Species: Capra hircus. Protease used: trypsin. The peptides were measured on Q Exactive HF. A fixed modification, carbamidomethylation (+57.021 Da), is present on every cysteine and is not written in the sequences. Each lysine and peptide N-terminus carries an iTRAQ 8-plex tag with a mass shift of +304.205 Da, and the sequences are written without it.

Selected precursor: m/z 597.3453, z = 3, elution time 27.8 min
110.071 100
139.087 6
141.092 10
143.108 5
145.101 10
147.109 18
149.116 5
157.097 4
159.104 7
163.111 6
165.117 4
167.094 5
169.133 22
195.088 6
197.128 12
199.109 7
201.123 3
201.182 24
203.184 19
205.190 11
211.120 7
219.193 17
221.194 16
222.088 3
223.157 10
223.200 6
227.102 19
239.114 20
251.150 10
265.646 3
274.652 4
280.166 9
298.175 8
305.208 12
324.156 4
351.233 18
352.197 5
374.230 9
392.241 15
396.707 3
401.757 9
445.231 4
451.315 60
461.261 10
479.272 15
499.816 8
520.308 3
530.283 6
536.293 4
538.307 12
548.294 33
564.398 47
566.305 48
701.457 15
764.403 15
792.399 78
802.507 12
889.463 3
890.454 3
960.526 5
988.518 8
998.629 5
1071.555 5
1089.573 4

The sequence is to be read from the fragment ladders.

A precursor at m/z 597.3453 with charge 3+ means a neutral mass of 1789.014 Da.

y series | from C-terminus | start H2O + H+ (19.018):
y1 451.315: +432.297 = K(+304.21)
y2 564.398: +113.083 = L/I
y3 701.457: +137.059 = H
y4 802.507: +101.050 = T
y6 998.629: +196.122 = tentatively P + V, order unknown
Remainder from the last y ion to MH+: 791.39 = an open gap

b ladder as read from the N-terminus, with a proton (1.007) as the base:
b1 392.241: +391.234 = S with the terminal +304.21
b2 479.272: +87.031 = S
b3 566.305: +87.033 = S
b5 792.399: +226.094 = tentatively E + P, order unknown
b6 889.463: +97.064 = P
b7 988.518: +99.055 = V
b8 1089.573: +101.055 = T
Last b -> MH+ - H2O (whole peptide): 682.44 = an open gap

These singly charged ions give only part of the sequence: SSS[226.094]PVTHLK. I and L are not distinguished.

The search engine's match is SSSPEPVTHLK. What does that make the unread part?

226.094: PE, 226.095 by calculation
Its calculated mass is 1789.020 Da, and the precursor gives 1789.014.

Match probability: 99%
Explained peaks:
110.071  imm(H)
169.133  PV-CO internal
197.128  PV internal
201.123  VT internal
211.120  TH-CO internal
227.102  PE internal
239.114  TH internal
251.150  HL internal
280.166  PVT-H2O internal
298.175  PVT internal
305.208  tag ion
324.156  PEP internal
351.233  y3++
352.197  THL internal
392.241  b1
401.757  y4++
451.315  y1
461.261  b2-H2O
479.272  b2
499.816  y6++
538.307  a3
548.294  b3-H2O
564.398  y2
566.305  b3
701.457  y3
764.403  a5
792.399  b5
802.507  y4
889.463  b6
960.526  a7
988.518  b7
998.629  y6
1071.555  b8-H2O
1089.573  b8